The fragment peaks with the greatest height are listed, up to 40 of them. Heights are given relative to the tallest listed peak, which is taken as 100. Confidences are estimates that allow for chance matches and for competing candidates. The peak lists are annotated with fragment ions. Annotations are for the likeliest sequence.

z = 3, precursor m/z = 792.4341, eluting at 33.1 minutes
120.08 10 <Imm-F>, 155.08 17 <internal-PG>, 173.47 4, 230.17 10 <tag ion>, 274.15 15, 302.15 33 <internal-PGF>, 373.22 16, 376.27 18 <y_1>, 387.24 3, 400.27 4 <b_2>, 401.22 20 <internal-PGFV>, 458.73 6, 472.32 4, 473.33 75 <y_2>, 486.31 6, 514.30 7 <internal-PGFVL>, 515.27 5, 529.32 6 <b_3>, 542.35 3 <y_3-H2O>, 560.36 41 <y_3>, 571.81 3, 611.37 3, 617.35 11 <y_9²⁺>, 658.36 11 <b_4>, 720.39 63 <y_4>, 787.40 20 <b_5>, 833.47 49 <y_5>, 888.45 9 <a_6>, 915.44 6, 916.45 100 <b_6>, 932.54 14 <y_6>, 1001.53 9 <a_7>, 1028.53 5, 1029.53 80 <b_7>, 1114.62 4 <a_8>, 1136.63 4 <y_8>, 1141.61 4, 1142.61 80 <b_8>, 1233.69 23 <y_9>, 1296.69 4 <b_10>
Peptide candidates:
1. (+229.16)-GIEEEEILPGFVLC(+57.02)SPK(+229.16) (confidence 99%)
Formula: C102[13C]8H177N21[15N]2O32S
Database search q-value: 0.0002
Protein: Elongation factor 1-alpha (CTHT_0042620, G0SAK6)
Order taken from the database: G1-I2

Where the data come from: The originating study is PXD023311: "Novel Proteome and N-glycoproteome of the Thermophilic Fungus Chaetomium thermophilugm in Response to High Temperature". Organism: Thermochaetoides thermophila. Recorded for this sample: strain: CGMCC 3.17990; material: mycelium; medium: CCM medium; time: 3 days growth; temperature: 30, 50 and 55 °C mixed in one TMT set; fraction: 15. The peptides result from digestion with trypsin. The spectra come from Q Exactive Plus, and fragmentation was by HCD.